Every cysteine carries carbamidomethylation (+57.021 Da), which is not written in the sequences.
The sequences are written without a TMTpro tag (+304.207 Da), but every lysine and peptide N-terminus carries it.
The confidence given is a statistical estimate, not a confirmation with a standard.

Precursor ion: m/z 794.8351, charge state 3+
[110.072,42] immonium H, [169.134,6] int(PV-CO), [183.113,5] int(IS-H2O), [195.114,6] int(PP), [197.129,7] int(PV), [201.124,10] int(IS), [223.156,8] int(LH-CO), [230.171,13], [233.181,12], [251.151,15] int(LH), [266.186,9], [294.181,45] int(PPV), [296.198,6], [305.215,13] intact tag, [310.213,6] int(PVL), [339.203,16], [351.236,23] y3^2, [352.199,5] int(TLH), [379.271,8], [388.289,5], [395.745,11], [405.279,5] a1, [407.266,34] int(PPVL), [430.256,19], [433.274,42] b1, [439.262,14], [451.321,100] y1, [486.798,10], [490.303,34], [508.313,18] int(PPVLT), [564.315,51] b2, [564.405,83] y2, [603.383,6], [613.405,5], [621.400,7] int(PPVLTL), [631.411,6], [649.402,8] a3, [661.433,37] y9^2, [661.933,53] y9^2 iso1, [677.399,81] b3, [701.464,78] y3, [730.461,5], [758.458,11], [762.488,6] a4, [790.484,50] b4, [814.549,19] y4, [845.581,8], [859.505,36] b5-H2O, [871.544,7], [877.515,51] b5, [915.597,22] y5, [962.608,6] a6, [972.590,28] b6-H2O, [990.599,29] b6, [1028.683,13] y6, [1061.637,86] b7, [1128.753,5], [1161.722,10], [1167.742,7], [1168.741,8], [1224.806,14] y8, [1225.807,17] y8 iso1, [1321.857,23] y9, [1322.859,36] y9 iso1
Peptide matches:
  QMLISLAPPVLTLHLK, confident
Error: +4.4 ppm
Share of listed intensity explained: 84%
Bonds covered: 14 of 15
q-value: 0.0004
Protein's organism: Homo sapiens
Measured neutral mass: 2381.483 Da

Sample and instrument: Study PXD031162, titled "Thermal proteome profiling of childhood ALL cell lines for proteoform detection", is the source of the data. Sample organism: Homo sapiens. Cleaved with trypsin. The mass spectrometer used was Q Exactive HF, with HCD as the fragmentation method.